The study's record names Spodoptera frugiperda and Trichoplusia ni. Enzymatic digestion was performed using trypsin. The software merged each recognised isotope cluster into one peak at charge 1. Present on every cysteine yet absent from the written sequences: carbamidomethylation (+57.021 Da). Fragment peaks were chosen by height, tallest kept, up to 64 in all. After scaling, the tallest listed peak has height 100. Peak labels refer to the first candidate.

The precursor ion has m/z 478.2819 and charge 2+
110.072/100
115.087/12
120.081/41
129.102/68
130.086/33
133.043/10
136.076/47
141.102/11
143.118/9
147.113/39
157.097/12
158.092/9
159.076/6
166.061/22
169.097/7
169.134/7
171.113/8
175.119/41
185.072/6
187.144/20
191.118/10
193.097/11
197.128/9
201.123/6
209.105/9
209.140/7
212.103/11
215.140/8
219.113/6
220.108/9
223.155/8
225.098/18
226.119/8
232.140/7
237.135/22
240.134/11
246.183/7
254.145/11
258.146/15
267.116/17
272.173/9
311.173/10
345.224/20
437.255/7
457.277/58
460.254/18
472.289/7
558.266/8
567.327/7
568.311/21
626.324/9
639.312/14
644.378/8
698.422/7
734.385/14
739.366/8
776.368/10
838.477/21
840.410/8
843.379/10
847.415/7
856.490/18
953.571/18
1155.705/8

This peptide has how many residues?
It contains 9 residues.

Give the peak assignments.
mz,ion
147.113,y1+ +K
246.183,y2+ +V
457.277,y4+ +PN
698.422,y6+ +LQ
856.490,y8+ +GT
157.097,b2+ +VG
258.146,b3+ +T
130.086,y1-NH3+
568.311,y5-NH3+
838.477,y8-H2O+
240.134,b3-H2O+
129.102,a2+
311.173,PNV internal

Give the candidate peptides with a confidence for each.
VGTLQPNVK - confident, 99%

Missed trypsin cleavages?
None present.

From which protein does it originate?
Neurochondrin homolog (LOC118275878, A0A2H1V7M8, Spodoptera frugiperda), residues 684 to 692.

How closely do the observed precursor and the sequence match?
Theory gives m/z 478.2822; the error is then -0.6 ppm.

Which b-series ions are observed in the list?
b2 and b3.